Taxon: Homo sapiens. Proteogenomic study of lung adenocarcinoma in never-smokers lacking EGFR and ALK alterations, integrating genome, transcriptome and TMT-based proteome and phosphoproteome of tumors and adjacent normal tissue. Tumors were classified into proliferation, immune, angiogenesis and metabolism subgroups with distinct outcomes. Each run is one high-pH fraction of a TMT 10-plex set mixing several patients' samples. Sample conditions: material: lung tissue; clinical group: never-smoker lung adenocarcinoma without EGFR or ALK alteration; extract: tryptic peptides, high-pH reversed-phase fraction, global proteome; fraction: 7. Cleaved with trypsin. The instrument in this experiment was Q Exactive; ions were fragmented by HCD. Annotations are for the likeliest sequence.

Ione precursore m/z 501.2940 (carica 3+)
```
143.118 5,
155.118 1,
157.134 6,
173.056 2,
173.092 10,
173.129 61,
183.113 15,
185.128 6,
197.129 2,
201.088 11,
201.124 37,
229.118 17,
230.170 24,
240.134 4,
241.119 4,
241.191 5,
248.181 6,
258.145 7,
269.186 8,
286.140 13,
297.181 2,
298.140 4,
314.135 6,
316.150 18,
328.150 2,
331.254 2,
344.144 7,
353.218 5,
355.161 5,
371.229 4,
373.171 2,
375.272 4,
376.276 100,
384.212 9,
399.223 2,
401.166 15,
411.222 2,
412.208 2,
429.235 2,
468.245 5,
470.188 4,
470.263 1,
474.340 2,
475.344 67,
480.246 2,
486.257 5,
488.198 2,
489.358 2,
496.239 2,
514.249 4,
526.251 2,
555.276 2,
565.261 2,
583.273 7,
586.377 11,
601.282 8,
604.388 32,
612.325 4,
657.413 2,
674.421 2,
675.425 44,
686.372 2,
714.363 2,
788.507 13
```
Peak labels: 376.276 (y1), 475.344 (y2), 604.388 (y3), 675.425 (y4), 788.507 (y5), 201.124 (b2), 316.150 (b3), 429.235 (b4), 601.282 (b6), 714.363 (b7), 586.377 (y3-H2O), 657.413 (y4-H2O), 183.113 (b2-H2O), 298.140 (b3-H2O), 411.222 (b4-H2O), 526.251 (b5-H2O), 583.273 (b6-H2O), 173.129 (a2), 686.372 (a7), 157.134 (IA-CO internal), 173.056 (DG internal), 173.092 (AE-CO internal), 185.128 (IA internal), 201.088 (AE internal), 229.118 (LD internal), 286.140 (LDG internal), 344.144 (DLD internal), 399.223 (LDGI internal), 401.166 (DLDG internal), 230.170 (whole tag)
Proposed peptide: SLDLDGIIAEVK[TMT6plex], very high
PTMs: a TMT 6/10/11-plex tag on K12 | Elemental formula: C64[13C]4H117N14[15N]O22 | Calculated monoisotopic mass: 1500.8602 Da | Intensity explained: 82% | Backbone bonds with an ion: 9 of 11 | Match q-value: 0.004